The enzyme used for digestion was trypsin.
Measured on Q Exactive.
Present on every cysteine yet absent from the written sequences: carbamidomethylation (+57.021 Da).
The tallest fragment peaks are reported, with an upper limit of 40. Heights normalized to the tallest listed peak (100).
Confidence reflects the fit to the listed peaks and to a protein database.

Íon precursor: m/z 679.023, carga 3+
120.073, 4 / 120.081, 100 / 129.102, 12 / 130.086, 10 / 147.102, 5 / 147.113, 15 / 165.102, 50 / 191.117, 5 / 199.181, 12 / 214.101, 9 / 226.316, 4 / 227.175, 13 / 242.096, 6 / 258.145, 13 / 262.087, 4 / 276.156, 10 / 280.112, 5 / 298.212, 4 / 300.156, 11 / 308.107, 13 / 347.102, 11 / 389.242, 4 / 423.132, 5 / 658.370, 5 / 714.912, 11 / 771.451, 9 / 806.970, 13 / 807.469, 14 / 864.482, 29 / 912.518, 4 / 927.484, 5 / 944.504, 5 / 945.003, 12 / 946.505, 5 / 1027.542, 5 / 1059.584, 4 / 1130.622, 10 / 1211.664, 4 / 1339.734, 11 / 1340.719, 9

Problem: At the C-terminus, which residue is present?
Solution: Lysine (K)

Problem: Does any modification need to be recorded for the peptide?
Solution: The answer is no.

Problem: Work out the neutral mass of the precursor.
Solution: Applying (m/z − 1.00728) × 3 yields 2034.047 Da.

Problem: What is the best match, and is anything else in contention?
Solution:
- FCDALISIREEIAQIEK | 99%

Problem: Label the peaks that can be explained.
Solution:
147.113	y_1
276.156	y_2
389.242	y_3
658.370	y_11 2+
714.912	y_12 2+
771.451	y_13 2+
806.970	y_14 2+
864.482	y_15 2+
944.504	y_16 2+
308.107	b_2
423.132	b_3
129.102	y_1-H2O
130.086	y_1-NH3
258.145	y_2-H2O
1211.664	y_10-NH3
280.112	a_2
300.156	int(DAL)
347.102	int(CDA)
120.081	imm. F
807.469	y_14 2+ 13C
Probable second peptide in the scan: LIALDMGALIAGAK (2+), giving b_2 227.175, b_3 298.212, y_10 946.505, y_11 1059.584, y_12 1130.622